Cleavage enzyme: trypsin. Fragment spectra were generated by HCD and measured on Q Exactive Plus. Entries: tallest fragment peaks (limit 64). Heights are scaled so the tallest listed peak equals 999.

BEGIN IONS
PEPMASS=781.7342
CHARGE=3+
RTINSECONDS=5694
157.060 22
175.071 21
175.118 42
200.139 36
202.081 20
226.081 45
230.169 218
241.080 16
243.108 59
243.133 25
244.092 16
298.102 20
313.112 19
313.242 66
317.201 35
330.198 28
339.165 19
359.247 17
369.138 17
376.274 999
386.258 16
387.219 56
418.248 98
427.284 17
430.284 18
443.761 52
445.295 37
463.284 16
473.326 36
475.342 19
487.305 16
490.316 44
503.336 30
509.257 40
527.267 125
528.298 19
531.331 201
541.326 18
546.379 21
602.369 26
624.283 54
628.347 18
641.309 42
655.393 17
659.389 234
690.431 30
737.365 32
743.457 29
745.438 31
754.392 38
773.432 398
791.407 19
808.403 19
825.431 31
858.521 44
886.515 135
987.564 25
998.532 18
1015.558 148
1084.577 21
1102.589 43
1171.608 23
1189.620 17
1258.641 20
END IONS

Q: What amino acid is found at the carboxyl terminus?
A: The residue is lysine (K).

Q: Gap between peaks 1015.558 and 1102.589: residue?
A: Measured gap 87.031 versus residue mass 87.032: a match to serine (S).

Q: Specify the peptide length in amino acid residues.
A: Residue count: 17.

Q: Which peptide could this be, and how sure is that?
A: [+229.1629]-STIQNLESSSNQALNC[+47.9847]K[+229.1629]
P(correct): 0.90
Alternatives: none in contention

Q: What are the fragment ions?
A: 157.060 int(SS-H2O); 175.071 int(SS); 202.081 int(SN); 230.169 tag ion; 243.108 int(QN); 243.133 int(LE); 317.201 b1; 359.247 y1-NH3; 376.274 y1; 418.248 b2; 503.336 a3; 509.257 y2-H2O; 527.267 y2; 531.331 b3; 624.283 y3-NH3; 641.309 y3; 659.389 b4; 737.365 y4-NH3; 745.438 a5; 754.392 y4; 773.432 b5; 808.403 y5-NH3; 825.431 y5; 858.521 a6; 886.515 b6; 987.564 a7; 998.532 b7-NH3; 1015.558 b7; 1084.577 b8-H2O; 1102.589 b8; 1171.608 b9-H2O; 1189.620 b9; 1258.641 b10-H2O

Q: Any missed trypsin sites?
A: It has none.